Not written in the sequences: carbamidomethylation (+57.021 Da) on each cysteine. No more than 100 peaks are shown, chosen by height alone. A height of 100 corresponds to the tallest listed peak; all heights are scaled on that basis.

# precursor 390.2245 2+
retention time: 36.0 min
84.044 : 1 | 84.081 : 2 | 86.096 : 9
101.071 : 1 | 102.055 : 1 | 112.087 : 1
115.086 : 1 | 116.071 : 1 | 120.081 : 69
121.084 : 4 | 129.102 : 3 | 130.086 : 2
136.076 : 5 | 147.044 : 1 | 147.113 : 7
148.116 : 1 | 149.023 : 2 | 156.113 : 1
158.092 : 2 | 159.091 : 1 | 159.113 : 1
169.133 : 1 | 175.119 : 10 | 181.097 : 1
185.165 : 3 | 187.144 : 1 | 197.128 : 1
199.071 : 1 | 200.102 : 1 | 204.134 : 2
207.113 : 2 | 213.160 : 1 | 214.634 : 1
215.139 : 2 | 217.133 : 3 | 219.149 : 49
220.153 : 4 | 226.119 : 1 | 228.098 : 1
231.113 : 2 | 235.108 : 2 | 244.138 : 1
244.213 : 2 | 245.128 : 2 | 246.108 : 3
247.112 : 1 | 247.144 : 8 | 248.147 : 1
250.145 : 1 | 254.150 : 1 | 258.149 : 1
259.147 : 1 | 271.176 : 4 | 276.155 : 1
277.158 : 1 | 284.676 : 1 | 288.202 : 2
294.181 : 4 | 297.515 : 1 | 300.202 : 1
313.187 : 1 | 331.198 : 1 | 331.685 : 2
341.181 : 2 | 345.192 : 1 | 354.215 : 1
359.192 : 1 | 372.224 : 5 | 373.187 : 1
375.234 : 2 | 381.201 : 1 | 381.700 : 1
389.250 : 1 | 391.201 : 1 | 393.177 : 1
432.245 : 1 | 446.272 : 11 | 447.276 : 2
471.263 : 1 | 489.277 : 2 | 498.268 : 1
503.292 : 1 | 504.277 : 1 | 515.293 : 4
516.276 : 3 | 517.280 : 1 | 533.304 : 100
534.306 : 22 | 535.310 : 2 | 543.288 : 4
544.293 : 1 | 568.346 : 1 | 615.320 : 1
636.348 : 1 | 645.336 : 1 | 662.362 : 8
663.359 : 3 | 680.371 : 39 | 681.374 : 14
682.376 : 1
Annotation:
y1: 175.119
y2: 288.202
y4: 446.272
y5: 533.304
y6: 680.371
b2: 247.144
y1-NH3: 158.092
y2-NH3: 271.176
y3-NH3: 372.224
y4-H2O^2+: 214.634
y5-H2O: 515.293
y5-NH3: 516.276
y5-H2O^2+: 258.149
y6-H2O: 662.362
y6-H2O^2+: 331.685
b4-H2O: 373.187
a2: 219.149
int. TI-CO: 187.144
int. TI-H2O: 197.128
int. FS-CO: 207.113
int. TI: 215.139
int. SGT-H2O: 228.098
int. FS: 235.108
int. SGT: 246.108
int. SGTI: 359.192
int. FSGT: 393.177
immonium L/I: 86.096
immonium R-NH3: 112.087
immonium F: 120.081
immonium F 13C: 121.084
a2 13C: 220.153
int. SGT 13C: 247.112
b2 13C: 248.147
y4 13C: 447.276
y5-NH3 13C: 517.280
y5 13C: 534.306
y5 13C2: 535.310
y6-H2O 13C: 663.359
y6 13C: 681.374
y6 13C2: 682.376
Best match: VFSGTIR
Posterior probability: 99%
Calculated monoisotopic mass: 778.4337 Da; Explained intensity: 83%; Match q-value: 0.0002

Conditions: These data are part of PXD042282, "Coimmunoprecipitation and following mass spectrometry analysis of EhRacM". Sample origin: Entamoeba histolytica HM-1:IMSS. Experimental condition: strain: HM-1:IMSS; material: trophozoites; genotype: HA-EhRacM overexpression; treatment: DSP crosslinking; medium: BIS medium; extract: anti-HA co-immunoprecipitation eluate. Peptides were generated by digestion with trypsin. Instrument = Orbitrap Fusion Lumos.